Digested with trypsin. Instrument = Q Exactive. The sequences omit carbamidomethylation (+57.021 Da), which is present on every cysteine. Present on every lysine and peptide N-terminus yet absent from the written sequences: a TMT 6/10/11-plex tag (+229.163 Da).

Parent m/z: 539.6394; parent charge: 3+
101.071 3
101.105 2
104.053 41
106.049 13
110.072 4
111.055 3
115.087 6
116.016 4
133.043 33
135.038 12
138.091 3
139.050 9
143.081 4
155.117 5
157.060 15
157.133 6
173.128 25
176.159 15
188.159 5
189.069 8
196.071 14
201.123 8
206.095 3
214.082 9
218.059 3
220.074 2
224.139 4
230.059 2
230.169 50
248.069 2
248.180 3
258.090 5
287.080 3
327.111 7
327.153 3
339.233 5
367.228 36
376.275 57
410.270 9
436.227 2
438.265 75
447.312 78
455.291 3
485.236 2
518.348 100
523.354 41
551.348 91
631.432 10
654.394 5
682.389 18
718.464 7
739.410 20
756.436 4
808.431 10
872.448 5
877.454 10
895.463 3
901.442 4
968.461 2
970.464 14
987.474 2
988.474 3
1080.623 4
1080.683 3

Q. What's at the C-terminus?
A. K (lysine).

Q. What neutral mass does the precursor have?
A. The value is 1615.896 Da, the product of (m/z − 1.00728) and 3.

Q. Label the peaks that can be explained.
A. 376.275 -> y1 +K | 447.312 -> y2 +A | 518.348 -> y3 +A | 631.432 -> y4 +I | 718.464 -> y5 +S | 367.228 -> b1 +H | 438.265 -> b2 +A | 551.348 -> b3 +L | 682.389 -> b4 +M | 739.410 -> b5 +G | 968.461 -> b7-H2O | 339.233 -> a1 | 410.270 -> a2 | 523.354 -> a3 | 654.394 -> a4 | 115.087 -> internal-AA-CO | 143.081 -> internal-AA | 173.128 -> internal-SI-CO | 189.069 -> internal-MG | 201.123 -> internal-SI | 218.059 -> internal-GC | 220.074 -> internal-CS-CO | 230.059 -> internal-CS-H2O | 248.069 -> internal-CS | 104.053 -> M immonium | 110.072 -> H immonium | 133.043 -> C(cam) immonium | 230.169 -> tag ion

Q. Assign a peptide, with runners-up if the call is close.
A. HALMGCSIAAK, probability 0.99

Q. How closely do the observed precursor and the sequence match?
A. That is an error of +1.2 ppm, since the calculated m/z is 539.6387.

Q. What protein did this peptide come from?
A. Uncharacterized protein (NEMVEDRAFT_v1g243450, A7S7W7), residues 208 to 218.

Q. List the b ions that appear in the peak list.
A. b1, b2, b3, b4 and b5.

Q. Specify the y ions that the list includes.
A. y1, y2, y3, y4 and y5.